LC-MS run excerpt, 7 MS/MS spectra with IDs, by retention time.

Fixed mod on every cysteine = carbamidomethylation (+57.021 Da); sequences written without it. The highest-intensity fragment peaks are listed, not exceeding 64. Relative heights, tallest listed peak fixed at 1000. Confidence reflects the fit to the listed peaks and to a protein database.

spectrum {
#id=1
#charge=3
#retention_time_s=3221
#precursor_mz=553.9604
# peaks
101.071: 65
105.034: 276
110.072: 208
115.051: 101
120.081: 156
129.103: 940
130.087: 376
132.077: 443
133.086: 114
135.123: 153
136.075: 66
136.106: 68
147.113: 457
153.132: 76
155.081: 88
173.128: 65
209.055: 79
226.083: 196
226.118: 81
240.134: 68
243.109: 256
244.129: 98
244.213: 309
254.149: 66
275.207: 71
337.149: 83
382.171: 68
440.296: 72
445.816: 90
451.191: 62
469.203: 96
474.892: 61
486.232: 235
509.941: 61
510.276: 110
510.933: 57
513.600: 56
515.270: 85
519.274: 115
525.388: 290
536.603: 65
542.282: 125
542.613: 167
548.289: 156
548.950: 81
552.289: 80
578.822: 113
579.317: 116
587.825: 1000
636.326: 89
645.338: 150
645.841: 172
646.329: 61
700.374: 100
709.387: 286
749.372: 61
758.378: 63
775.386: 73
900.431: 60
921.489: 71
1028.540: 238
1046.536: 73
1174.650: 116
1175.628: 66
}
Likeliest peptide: NQKDPGVLDRMMKK
Chance of being right: 90%
Other possibilities: none in contention
Elemental formula: C69H122N22O21S2
Calculated mass: 1658.8596 Da
Protein match: Protein S100-A11 (S100A11, P31949)
Protein positions: 53-66
Protein's organism: Homo sapiens
Annotation: 101.071 is immonium Q | 129.103 is y1-H2O+ | 130.087 is y1-NH3+ | 147.113 is y1+ | 226.083 is b2-NH3+ | 243.109 is b2+ | 254.149 is PGV internal | 275.207 is y2+ | 469.203 is b4-NH3+ | 486.232 is b4+ | 548.289 is precursor-NH3+++ | 578.822 is y10-H2O++ | 579.317 is y10-NH3++ | 587.825 is y10++ | 645.338 is y11++ | 645.841 is y11++ isotope | 700.374 is y12-H2O++ | 709.387 is y12++ | 1174.650 is y10+

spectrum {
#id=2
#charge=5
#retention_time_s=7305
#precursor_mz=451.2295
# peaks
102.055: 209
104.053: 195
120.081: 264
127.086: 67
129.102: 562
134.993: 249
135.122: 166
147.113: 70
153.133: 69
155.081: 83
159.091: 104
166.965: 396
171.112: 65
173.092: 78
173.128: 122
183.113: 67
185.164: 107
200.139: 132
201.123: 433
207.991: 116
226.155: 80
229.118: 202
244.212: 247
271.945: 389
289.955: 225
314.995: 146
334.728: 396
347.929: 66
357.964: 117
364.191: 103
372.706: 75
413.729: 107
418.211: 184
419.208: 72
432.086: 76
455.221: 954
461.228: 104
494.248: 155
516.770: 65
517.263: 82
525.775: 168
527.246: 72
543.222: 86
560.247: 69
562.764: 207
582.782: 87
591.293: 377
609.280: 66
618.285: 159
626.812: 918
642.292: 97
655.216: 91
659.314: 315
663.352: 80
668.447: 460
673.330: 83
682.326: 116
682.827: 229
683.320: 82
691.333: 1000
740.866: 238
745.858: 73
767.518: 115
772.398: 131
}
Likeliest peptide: VKEGMNIVEAMERFGSRNGK
Chance of being right: 90%
Other possibilities: none in contention
Elemental formula: C94H158N30O30S2
Calculated mass: 2251.1202 Da
Protein match: Peptidyl-prolyl cis-trans isomerase A (PPIA, P62937)
Protein positions: 132-151
Protein's organism: Homo sapiens
Annotation: 102.055 is immonium E | 104.053 is immonium M | 120.081 is immonium F | 129.102 is y1-H2O+ | 147.113 is y1+ | 418.211 is y11+++ | 461.228 is y12+++ | 494.248 is y13+++ | 516.770 is y9-H2O++ | 517.263 is y9-NH3++ | 525.775 is y9++ | 582.782 is y10-NH3++ | 591.293 is y10++ | 626.812 is y11++ | 642.292 is b6-NH3+ | 659.314 is b6+ | 682.326 is y12-H2O++ | 682.827 is y12-NH3++ | 691.333 is y12++ | 740.866 is y13++ | 772.398 is b7+

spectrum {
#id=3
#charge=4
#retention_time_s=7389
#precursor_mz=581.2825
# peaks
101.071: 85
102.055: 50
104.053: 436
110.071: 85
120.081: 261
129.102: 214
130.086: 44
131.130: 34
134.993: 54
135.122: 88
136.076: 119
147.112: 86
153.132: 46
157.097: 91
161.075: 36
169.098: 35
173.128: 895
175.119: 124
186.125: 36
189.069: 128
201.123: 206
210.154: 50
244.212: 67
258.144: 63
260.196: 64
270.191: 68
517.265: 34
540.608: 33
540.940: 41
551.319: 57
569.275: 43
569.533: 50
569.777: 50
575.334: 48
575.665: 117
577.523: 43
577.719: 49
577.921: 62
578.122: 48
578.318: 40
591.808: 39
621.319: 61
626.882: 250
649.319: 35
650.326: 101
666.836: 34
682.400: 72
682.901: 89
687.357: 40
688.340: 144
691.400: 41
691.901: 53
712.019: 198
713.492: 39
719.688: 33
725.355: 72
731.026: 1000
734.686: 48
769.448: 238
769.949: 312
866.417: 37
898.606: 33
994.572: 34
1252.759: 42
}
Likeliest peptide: MGANSLERMGLERMGANSLER
Chance of being right: 90%
Other possibilities: none in contention
Elemental formula: C92H160N32O32S3
Calculated mass: 2321.1039 Da
Protein match: Heterogeneous nuclear ribonucleoprotein M (HNRNPM, P52272)
Protein positions: 571-591
Protein's organism: Homo sapiens
Annotation: 102.055 is immonium E | 104.053 is immonium M | 161.075 is a2+ | 175.119 is y1+ | 189.069 is b2+ | 517.265 is y9++ | 540.608 is y14+++ | 540.940 is y14+++ isotope | 621.319 is y16+++ | 650.326 is y17+++ | 666.836 is y12++ | 688.340 is y18+++ | 712.019 is y19+++ | 731.026 is y20+++ | 866.417 is y15-NH3++

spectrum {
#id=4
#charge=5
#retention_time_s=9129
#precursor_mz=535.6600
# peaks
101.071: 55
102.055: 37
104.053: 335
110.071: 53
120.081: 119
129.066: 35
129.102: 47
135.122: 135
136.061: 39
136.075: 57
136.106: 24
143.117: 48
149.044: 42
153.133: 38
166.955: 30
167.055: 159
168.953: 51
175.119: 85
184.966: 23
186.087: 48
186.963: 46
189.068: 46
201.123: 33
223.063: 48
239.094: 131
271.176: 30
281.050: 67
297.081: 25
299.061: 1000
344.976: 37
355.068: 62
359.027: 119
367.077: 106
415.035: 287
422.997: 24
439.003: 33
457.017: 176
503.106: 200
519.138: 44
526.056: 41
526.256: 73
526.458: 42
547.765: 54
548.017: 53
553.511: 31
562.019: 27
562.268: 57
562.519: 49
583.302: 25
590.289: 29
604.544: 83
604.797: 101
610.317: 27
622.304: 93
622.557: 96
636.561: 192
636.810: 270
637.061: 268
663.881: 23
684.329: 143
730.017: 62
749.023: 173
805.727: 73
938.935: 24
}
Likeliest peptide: MGAGLGHGMDRVGSEIERMGLVMDR
Chance of being right: 90%
Other possibilities: none in contention
Elemental formula: C108H184N36O35S4
Calculated mass: 2673.2608 Da
Protein match: Heterogeneous nuclear ribonucleoprotein M (HNRNPM, P52272)
Protein positions: 419-443
Protein's organism: Homo sapiens
Annotation: 102.055 is immonium E | 104.053 is immonium M | 110.071 is immonium H | 175.119 is y1+ | 189.068 is b2+ | 583.302 is y15+++ | 610.317 is y10++ | 684.329 is y18+++ | 730.017 is y19+++ | 749.023 is y20+++ | 805.727 is y22+++

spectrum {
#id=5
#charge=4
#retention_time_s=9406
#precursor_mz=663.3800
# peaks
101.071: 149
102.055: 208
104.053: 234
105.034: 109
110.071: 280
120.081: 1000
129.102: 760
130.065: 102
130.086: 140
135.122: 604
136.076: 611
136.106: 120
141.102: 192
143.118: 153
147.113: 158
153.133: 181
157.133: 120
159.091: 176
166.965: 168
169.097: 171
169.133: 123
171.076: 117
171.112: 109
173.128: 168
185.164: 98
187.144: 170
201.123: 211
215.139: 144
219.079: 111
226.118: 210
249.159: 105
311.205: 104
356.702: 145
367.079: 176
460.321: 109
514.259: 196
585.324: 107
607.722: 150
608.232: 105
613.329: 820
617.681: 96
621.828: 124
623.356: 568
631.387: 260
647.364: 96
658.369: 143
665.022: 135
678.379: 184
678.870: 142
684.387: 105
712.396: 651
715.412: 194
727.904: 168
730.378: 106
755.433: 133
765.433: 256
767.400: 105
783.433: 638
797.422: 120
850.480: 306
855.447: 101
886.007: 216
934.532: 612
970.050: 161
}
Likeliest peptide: REDLVVAPAGITLKEANEILQRSK
Chance of being right: 90%
Other possibilities: none in contention
Elemental formula: C115H200N34O37
Calculated mass: 2649.4814 Da
Protein match: Inosine-5'-monophosphate dehydrogenase 2 (IMPDH2, P12268)
Protein positions: 182-205
Protein's organism: Homo sapiens
Annotation: 101.071 is immonium Q | 102.055 is immonium E | 129.102 is y1-H2O+ | 130.086 is y1-NH3+ | 147.113 is y1+ | 226.118 is PAG internal | 356.702 is b6++ | 514.259 is b4+ | 613.329 is b5+ | 623.356 is y17+++ | 631.387 is y5+ | 658.369 is y11++ | 712.396 is b6+ | 765.433 is y13++ | 783.433 is b7+ | 850.480 is y15++ | 886.007 is y16++ | 934.532 is y17++ | 970.050 is y18++

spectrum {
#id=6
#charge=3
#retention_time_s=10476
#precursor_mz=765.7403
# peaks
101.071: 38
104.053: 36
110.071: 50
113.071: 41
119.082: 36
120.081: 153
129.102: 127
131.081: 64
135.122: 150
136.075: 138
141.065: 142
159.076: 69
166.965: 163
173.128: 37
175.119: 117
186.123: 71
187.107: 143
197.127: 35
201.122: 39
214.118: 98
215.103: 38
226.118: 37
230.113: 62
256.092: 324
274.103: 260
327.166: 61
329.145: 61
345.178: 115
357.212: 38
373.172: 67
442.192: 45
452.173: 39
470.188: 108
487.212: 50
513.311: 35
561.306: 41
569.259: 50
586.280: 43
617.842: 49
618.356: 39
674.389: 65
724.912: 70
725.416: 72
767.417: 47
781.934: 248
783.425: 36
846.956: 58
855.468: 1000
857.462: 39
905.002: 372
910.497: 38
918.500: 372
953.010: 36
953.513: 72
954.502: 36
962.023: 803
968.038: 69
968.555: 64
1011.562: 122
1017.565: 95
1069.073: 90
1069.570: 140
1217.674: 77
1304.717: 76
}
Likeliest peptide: GTDVNVFNTILTTRSYPQLR
Chance of being right: 99%
Other possibilities: none in contention
Elemental formula: C101H163N29O32
Calculated mass: 2294.2019 Da
Protein match: Annexin A1 (ANXA1, P04083)
Protein positions: 215-234
Protein's organism: Homo sapiens
Annotation: 101.071 is immonium Q | 120.081 is immonium F | 131.081 is a2+ | 136.075 is immonium Y | 141.065 is b2-H2O+ | 159.076 is b2+ | 175.119 is y1+ | 186.123 is VN-CO internal | 187.107 is DV-CO internal | 214.118 is VN internal | 215.103 is DV internal | 226.118 is PQ internal | 256.092 is b3-H2O+ | 274.103 is b3+ | 329.145 is DVN internal | 345.178 is a4+ | 373.172 is b4+ | 470.188 is b5-NH3+ | 487.212 is b5+ | 513.311 is y4+ | 561.306 is y9++ | 569.259 is b6-NH3+ | 586.280 is b6+ | 617.842 is y10++ | 674.389 is y11++ | 724.912 is y12++ | 725.416 is y12++ isotope | 781.934 is y13++ | 846.956 is y14-NH3++ | 855.468 is y14++ | 905.002 is y15++ | 953.010 is y16-H2O++ | 953.513 is y16-NH3++ | 962.023 is y16++ | 1011.562 is y17++ | 1069.073 is y18++ | 1069.570 is y18++ isotope

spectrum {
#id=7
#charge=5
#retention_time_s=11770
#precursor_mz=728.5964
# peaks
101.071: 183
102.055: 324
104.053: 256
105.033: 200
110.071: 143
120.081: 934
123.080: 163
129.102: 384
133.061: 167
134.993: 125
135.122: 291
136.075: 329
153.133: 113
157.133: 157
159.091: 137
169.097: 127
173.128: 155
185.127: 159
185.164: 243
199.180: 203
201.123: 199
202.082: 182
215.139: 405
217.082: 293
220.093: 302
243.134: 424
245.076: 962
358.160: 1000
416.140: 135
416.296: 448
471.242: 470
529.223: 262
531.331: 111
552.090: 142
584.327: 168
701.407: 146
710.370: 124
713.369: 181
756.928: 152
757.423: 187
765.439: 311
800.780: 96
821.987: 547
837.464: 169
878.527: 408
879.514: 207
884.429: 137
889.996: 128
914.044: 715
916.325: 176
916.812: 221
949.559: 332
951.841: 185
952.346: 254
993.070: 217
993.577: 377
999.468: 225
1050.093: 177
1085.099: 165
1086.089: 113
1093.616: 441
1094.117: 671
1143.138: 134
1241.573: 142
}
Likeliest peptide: DELILEGNDIELVSNSAALIQQATTVKNKDIRK
Chance of being right: 99%
Other possibilities: none in contention
Elemental formula: C156H268N44O55
Calculated mass: 3637.9527 Da
Protein match: Large ribosomal subunit protein uL6 (RPL9, P32969)
Protein positions: 142-174
Protein's organism: Homo sapiens
Annotation: 101.071 is immonium Q | 102.055 is immonium E | 129.102 is y1-H2O+ | 157.133 is AL-CO internal | 173.128 is TV-CO internal | 185.127 is AL internal | 201.123 is TV internal | 202.082 is SN internal | 215.139 is EL-CO internal | 217.082 is a2+ | 243.134 is EL internal | 245.076 is b2+ | 358.160 is b3+ | 416.140 is EGND internal | 416.296 is y3+ | 471.242 is b4+ | 531.331 is y4+ | 584.327 is b5+ | 701.407 is y12++ | 713.369 is b6+ | 756.928 is y13-NH3++ | 757.423 is y13-NH3++ isotope | 765.439 is y13++ | 821.987 is y14++ | 878.527 is y15++ | 884.429 is b8+ | 914.044 is y16++ | 949.559 is y17++ | 993.070 is y18++ | 993.577 is y18++ isotope | 999.468 is b9+ | 1050.093 is y19++ | 1085.099 is y20-NH3++ | 1093.616 is y20++ | 1094.117 is y20++ isotope | 1143.138 is y21++ | 1241.573 is b11+

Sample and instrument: The sample was prepared from Homo sapiens. Protease for the digest: trypsin. The technique used to fragment the peptides was HCD.